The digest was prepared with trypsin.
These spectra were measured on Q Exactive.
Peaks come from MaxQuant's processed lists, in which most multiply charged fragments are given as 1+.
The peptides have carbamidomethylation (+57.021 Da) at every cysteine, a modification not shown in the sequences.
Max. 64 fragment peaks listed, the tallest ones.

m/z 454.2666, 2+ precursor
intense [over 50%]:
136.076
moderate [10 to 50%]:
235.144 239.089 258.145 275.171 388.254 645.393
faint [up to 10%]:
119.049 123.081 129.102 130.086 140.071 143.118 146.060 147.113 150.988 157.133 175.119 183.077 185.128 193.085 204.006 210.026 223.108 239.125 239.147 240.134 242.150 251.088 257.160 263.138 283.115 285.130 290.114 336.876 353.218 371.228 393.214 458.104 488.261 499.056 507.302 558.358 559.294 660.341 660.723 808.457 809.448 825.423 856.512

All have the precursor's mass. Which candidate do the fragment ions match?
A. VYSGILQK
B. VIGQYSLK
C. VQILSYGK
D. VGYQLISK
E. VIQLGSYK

VYSGILQK (A). A count of matched b and y ions gives 7 for A, 2 for B, 2 for C, 2 for D and 2 for E.

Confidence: confident
Peak assignments: y1-H2O = 129.102, y1-NH3 = 130.086, immonium Y = 136.076, y1 = 147.113, a2 = 235.144, internal LQ = 242.150, y2-H2O = 257.160, y2-NH3 = 258.145, b2 = 263.138, y2 = 275.171, y3-NH3 = 371.228, y3 = 388.254, y5 = 558.358, y6 = 645.393, y7 = 808.457